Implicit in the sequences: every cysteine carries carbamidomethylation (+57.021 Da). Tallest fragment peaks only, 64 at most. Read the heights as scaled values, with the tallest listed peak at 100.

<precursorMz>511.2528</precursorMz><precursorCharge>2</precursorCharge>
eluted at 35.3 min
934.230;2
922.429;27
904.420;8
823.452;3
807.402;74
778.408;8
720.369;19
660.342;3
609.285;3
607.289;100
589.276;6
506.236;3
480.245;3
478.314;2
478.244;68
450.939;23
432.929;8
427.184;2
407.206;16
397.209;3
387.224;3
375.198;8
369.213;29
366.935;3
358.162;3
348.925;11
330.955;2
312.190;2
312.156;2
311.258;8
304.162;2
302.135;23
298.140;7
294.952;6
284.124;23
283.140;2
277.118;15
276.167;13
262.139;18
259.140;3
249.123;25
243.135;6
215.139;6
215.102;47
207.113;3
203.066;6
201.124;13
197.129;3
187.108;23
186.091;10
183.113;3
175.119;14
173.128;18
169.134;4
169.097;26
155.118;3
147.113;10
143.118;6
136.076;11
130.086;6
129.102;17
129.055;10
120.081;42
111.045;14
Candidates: {"VDSLEAMTR": "99%"}
Calculated mass: 1020.4910 Da
Precursor error: +0.1 ppm
Share of listed intensity explained: 58%
Bonds covered: 8 of 8
Protein match: Vacuolar protein sorting-associated protein 53 homolog (VPS53, Q5VIR6)
Protein positions: 159-167
Organism: Homo sapiens
Observed mass: 1020.491 Da
Explained peaks:
175.119 y(1)+
276.167 y(2)+
407.206 y(3)+
478.244 y(4)+
607.289 y(5)+
720.369 y(6)+
807.402 y(7)+
922.429 y(8)+
215.102 b(2)+
302.135 b(3)+
259.140 y(2)-NH3+
589.276 y(5)-H2O+
904.420 y(8)-H2O+
284.124 b(3)-H2O+
397.209 b(4)-H2O+
187.108 a(2)+
173.128 int(SL-CO)
183.113 int(SL-H2O)
201.124 int(SL)
203.066 int(DS)
215.139 int(LE-CO)
243.135 int(LE)

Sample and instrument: The sample comes from Homo sapiens. Fragmentation = HCD.